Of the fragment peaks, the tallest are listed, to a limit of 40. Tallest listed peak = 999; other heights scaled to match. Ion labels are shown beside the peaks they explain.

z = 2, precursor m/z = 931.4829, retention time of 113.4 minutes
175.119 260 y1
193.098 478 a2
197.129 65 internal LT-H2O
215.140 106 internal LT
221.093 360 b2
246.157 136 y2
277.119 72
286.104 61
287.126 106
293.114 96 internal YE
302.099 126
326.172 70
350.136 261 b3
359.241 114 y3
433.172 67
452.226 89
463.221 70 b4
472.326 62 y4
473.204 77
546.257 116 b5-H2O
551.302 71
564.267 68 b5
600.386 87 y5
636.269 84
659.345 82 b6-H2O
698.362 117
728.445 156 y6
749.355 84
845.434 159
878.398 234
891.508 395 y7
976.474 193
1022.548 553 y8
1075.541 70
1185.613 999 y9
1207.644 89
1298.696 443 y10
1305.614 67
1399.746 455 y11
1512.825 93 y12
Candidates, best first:
- GYELTLYMYQQILAR (high, 99%)
Protein: Uncharacterized protein (A0A8R2AQY1) | Protein positions: 255-269

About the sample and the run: The sample was obtained from Bombyx mori. Sample details: material: whole animal; time: pupa, day 3 post-pupation; stage: pupa. Peptides were generated by digestion with trypsin. Spectra were acquired by HCD fragmentation; the instrument was Orbitrap Exploris 480.